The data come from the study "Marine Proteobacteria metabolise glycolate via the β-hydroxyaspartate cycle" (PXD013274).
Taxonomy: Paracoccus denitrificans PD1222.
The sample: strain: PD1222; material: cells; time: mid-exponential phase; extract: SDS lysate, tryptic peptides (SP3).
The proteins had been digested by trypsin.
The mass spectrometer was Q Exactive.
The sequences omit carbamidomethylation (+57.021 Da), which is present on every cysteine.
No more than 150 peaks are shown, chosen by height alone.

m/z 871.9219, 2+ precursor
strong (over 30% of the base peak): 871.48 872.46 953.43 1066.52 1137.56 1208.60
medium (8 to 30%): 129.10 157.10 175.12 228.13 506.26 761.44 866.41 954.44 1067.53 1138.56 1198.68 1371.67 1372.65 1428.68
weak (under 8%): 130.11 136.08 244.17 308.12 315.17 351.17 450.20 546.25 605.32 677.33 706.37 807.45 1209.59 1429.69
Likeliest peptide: GVASGYAAISCTVTTER - very high
Monoisotopic mass: 1741.8305 Da
Precursor mass error: -0.7 ppm
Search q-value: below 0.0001
Species: Paracoccus denitrificans
Neutral mass: 1741.829 Da
Order taken from the database: G1-V2, T14-E16
Fragment annotation:
- 175.12: y1
- 506.26: y4
- 605.32: y5
- 706.37: y6
- 866.41: y7
- 953.43: y8
- 1066.52: y9
- 1137.56: y10
- 1208.60: y11
- 1371.67: y12
- 1428.68: y13
- 157.10: b2
- 228.13: b3
- 315.17: b4
- 677.33: b8
- 129.10: a2
- 308.12: internal SGY
- 136.08: Y immonium
- 130.11: a2 iso1
- 954.44: y8 iso1
- 1067.53: y9 iso1
- 1138.56: y10 iso1
- 1209.59: y11 iso1
- 1429.69: y13 iso1